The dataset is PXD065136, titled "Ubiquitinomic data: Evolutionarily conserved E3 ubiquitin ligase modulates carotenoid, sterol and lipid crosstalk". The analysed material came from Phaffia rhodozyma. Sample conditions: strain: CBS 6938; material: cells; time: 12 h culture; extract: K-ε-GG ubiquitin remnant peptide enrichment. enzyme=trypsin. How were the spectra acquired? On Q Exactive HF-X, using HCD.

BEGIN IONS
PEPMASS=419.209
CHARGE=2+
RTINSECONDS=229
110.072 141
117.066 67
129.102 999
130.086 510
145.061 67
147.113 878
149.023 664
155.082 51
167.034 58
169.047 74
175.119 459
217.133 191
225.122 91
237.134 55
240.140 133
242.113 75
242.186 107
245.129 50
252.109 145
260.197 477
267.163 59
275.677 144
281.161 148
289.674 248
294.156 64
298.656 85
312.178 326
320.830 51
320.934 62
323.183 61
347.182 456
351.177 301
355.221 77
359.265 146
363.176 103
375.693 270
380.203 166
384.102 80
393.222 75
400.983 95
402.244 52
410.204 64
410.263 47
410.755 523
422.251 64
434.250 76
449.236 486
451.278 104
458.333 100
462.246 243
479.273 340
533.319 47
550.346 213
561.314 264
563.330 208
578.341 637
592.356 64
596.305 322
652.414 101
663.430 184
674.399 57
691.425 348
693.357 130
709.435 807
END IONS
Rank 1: SGPFHHR
Posterior probability: 99%
Could also be: -
Chemical formula: C37H52N14O9 | Matched intensity: 21% | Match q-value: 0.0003 | Organism: Phaffia rhodozyma | Neutral mass: 836.403 Da | Stretches of unproven order: none
Matched peaks: 175.119 y1; 312.178 y2; 449.236 y3; 596.305 y4; 298.656 y4 2+; 693.357 y5; 347.182 y5 2+; 375.693 y6 2+; 145.061 b2; 242.113 b3; 117.066 a2; 410.204 p-H2O 2+; 110.072 imm. H
Likely interfering peptide: KGGHVVIK [z=2] - 147.113 y1; 260.197 y2; 359.265 y3; 380.203 b4; 458.333 y4; 479.273 b5; 578.341 b6; 652.414 y6; 691.425 b7; 709.435 y7